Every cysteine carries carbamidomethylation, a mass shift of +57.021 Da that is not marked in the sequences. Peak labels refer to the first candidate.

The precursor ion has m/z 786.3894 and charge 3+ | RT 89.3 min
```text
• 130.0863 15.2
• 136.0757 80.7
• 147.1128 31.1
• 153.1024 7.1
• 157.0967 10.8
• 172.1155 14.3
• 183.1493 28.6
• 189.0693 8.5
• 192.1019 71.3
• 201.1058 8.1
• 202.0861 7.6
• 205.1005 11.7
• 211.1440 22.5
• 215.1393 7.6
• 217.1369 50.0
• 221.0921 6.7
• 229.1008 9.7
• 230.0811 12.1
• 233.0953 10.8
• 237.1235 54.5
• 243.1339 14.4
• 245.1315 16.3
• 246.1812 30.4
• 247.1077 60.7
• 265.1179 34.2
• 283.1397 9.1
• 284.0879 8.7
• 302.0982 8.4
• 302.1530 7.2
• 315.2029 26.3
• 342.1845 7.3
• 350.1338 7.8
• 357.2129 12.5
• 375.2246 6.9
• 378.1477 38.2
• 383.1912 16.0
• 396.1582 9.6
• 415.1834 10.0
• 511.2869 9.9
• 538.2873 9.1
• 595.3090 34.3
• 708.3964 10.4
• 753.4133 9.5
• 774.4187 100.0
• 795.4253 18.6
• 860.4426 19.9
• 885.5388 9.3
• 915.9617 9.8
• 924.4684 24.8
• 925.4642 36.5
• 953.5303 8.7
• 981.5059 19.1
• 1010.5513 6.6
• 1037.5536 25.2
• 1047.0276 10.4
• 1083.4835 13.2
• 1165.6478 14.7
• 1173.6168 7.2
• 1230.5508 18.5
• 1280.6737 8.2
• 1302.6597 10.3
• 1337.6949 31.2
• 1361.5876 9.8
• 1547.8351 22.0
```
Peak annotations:
y1 +K	147.1128
y2 +V	246.1812
y3 +E	375.2246
y4 +Y	538.2873
y5 +G	595.3090
y6 +I	708.3964
y7 +S	795.4253
y8 +E	924.4684
y9 +L	1037.5536
y10 +K	1165.6478
y11 +D	1280.6737
y12 +G	1337.6949
y14 +PL	1547.8351
y14^2	774.4187
y16^2 +GD	860.4426
y18^2 +IE	981.5059
y19^2 +M	1047.0276
b2 +YT	265.1179
b3 +M	396.1582
y1-NH3	130.0863
y3-H2O	357.2129
y17-H2O^2	915.9617
b2-H2O	247.1077
b3-H2O	378.1477
a2	237.1235
internal-PL-CO	183.1493
internal-TM-CO	205.1005
internal-PL	211.1440
internal-IE-CO	215.1393
internal-MI-CO	217.1369
internal-GY	221.0921
internal-TM	233.0953
internal-IE	243.1339
internal-MI	245.1315
internal-EGD-H2O	284.0879
internal-EGD	302.0982
internal-GYE	350.1338
internal-GDPL	383.1912
internal-IEGD	415.1834
internal-PLGDK	511.2869
immonium Y	136.0757
Candidate peptides:
1) YTMIEGDPLGDKLESIGYEVK 0.99
Modifications: none | Chemical formula: C105H165N23O36S | Explained intensity: 75% | Bonds covered: 16 of 20 | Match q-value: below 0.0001 | Source protein: Bet v I/Major latex protein domain-containing protein (KK1_004433, A0A151STQ2) | Position in protein: 84-104 | Protein's organism: Cajanus cajan | Precursor neutral mass: 2356.146 Da | Stretches of unproven order: Y1-T2, I4-E5, G6-D7, P8-L9

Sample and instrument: The specimen is from Cajanus cajan. Recorded for this sample: material: leaf. Proteolytic enzyme: trypsin. The mass spectrometer used for acquisition was Q Exactive HF.